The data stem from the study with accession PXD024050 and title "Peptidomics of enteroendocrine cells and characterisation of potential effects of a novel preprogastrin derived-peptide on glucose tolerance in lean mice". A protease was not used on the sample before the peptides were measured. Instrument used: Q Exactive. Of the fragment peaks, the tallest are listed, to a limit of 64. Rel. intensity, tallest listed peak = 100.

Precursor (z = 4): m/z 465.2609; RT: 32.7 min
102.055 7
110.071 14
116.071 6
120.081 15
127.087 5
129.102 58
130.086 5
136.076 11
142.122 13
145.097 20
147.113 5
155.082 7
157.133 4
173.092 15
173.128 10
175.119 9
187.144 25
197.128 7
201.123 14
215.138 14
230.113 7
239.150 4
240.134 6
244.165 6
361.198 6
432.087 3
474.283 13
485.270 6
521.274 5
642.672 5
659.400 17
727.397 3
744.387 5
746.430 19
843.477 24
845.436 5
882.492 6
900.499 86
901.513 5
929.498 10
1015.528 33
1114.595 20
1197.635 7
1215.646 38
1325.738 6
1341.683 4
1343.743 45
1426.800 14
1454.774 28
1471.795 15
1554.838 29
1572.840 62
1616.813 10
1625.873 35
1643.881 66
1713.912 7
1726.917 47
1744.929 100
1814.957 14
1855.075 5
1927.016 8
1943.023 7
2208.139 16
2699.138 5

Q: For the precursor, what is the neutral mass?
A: From (m/z − 1.00728) × 4 we get 1857.014 Da.

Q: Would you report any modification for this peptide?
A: No, none to report.

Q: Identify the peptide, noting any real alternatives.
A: ITATQKTVDGPSGKLWR
Posterior probability: 99%

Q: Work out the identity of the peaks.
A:
127.087: int. GP-CO
145.097: int. TA-CO
155.082: int. GP
173.092: int. TA
173.128: int. TV-CO
175.119: y1+
187.144: a2+
197.128: b2-H2O+
201.123: int. TV
215.138: b2+
230.113: int. TQ
361.198: y2+
474.283: y3+
659.400: y5+
727.397: b7-NH3+
746.430: y6+
882.492: y8-H2O+
900.499: y8+
1114.595: y10+
1197.635: y11-H2O+
1215.646: y11+
1325.738: y12-H2O+
1343.743: y12+
1454.774: y13-NH3+
1471.795: y13+
1554.838: y14-H2O+
1572.840: y14+
1625.873: y15-H2O+
1643.881: y15+
1726.917: y16-H2O+
1744.929: y16+

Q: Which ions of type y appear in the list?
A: y1, y2, y3, y5, y6, y8, y10, y11, y12, y13, y14, y15 and y16.

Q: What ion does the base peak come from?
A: You are looking at y16+ at m/z 1744.929, which corresponds to the last 16 residues (TATQKTVDGPSGKLWR), charge 1+.

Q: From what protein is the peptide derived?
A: Glyceraldehyde-3-phosphate dehydrogenase (Gapdh, P16858), residues 179 to 195 (other genes whose proteins hold it: 2).

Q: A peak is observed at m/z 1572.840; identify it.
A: Identity of m/z 1572.840: y14+ - the last 14 residues (TQKTVDGPSGKLWR), charge 1+.